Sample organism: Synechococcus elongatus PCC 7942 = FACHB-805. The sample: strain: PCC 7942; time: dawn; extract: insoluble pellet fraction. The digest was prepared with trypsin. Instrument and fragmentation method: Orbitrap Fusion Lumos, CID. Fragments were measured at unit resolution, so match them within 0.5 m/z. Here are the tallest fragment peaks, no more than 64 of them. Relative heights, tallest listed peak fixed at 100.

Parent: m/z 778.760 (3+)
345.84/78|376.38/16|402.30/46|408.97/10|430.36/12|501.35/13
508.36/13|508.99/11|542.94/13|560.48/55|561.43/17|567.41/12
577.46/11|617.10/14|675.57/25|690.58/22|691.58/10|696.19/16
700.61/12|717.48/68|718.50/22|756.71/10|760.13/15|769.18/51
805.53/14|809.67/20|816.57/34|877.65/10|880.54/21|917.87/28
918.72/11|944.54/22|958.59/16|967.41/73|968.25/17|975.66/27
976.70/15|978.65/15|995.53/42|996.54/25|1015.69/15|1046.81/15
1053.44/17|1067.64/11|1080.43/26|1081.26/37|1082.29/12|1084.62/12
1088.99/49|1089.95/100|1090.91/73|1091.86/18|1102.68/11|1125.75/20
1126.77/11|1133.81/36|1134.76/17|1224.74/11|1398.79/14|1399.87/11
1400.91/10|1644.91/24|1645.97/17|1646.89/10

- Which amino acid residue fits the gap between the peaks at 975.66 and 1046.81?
  Difference 71.15, in line with alanine (A) (residue mass 71.04).

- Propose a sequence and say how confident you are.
  (tmt)-GDVSEVQASVSAGLDSAK(tmt)R (99%)

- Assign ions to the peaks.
  y4++ (345.84), b2 (402.30), b6++ (408.97), b3 (501.35), b9-H2O++ (542.94), y9++ (567.41), y10++ (617.10), y4 (690.58), y4 isotope (691.58), y12++ (696.19), b5 (717.48), b5 isotope (718.50), b14-H2O++ (756.71), y13++ (760.13), y5 (805.53), y14++ (809.67), b6 (816.57), y16++ (917.87), b7 (944.54), y17++ (967.41), y7 (975.66), y7 isotope (976.70), b8 or y18-H2O++ (1015.69), y8 (1046.81), b9-H2O (1084.62), b9 (1102.68), y9 (1133.81), y9 isotope (1134.76), b13-H2O (1398.79), b13-H2O isotope (1399.87), b15 (1644.91), b15 isotope (1645.97)

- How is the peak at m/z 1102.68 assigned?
  The signal at m/z 1102.68 corresponds to b9, namely the first 9 residues (GDVSEVQAS), charge 1+.

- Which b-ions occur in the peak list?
  b2, b3, b5, b6, b7, b9 and b15.

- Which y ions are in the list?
  y4, y5, y7, y8, y9, y10, y12, y13, y14, y16 and y17.